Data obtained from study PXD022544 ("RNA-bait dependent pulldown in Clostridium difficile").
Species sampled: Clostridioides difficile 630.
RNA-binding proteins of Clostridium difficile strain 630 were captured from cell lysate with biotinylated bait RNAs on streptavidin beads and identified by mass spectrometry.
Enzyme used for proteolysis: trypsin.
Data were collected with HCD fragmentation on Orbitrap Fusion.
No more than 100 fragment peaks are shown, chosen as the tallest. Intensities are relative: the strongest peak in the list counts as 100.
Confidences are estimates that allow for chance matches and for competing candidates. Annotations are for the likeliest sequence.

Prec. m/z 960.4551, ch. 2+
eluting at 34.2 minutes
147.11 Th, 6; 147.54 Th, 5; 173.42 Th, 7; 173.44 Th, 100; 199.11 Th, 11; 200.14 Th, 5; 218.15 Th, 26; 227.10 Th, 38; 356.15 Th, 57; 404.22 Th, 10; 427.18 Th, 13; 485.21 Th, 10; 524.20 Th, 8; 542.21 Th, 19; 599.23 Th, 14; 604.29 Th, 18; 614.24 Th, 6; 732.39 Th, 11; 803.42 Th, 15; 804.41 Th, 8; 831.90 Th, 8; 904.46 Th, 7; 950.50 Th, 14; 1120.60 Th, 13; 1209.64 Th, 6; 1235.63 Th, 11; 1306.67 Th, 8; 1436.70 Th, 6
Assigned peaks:
356.15	internal PEE
218.15	y2
542.21	internal PEEAD
604.29	y6
803.42	y8
599.23	internal PEEADG
950.50	y9
427.18	internal PEEA
1120.60	y11
732.39	y7
1235.63	y12
404.22	y4
485.21	b4
1306.67	y13
147.11	y1
614.24	b5
200.14	y2-H2O
Interpretation: (pyro)-QFPEEADGLFAKAEADAK
Assignment confidence: firm
Alternatives: -
Mods: cyclisation to pyroglutamate on the N-terminus | Cleavages seen: 11 of 17 | Species: Clostridioides difficile | Residues the ladder does not order: Q1-E4, G8-L9, A13-E14, A15-D16